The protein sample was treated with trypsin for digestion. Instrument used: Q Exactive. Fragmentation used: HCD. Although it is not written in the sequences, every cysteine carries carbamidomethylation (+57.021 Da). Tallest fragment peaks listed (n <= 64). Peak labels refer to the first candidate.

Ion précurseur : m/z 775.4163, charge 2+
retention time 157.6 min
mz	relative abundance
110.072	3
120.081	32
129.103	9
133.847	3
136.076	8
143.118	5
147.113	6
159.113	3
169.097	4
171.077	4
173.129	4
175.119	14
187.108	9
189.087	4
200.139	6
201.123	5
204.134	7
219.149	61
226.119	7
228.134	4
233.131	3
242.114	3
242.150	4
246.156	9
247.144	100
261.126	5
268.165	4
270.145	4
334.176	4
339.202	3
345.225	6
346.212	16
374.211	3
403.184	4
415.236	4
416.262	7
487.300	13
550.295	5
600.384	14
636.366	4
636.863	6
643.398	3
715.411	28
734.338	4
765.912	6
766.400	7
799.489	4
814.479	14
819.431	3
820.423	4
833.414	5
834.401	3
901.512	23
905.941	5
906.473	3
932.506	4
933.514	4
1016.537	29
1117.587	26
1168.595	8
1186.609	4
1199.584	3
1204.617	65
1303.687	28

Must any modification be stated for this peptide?
Negative.

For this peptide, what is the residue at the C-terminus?
Arginine (R).

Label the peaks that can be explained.
175.119 (y1), 246.156 (y2), 345.225 (y3), 416.262 (y4), 487.300 (y5), 600.384 (y6), 715.411 (y7), 814.479 (y8), 901.512 (y9), 1016.537 (y10), 1117.587 (y11), 1204.617 (y12), 1303.687 (y13), 247.144 (b2), 346.212 (b3), 550.295 (y11-H2O++), 1186.609 (y12-H2O), 415.236 (b4-H2O), 219.149 (a2), 159.113 (int(VS-CO)), 169.097 (int(VS-H2O)), 171.077 (int(ST-H2O)), 187.108 (int(VS)), 189.087 (int(ST)), 242.150 (int(AAV)), 334.176 (int(FVS)), 403.184 (int(VSTD)), 120.081 (imm F)

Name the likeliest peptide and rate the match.
VFVSTDSVDIAAVAR (very high)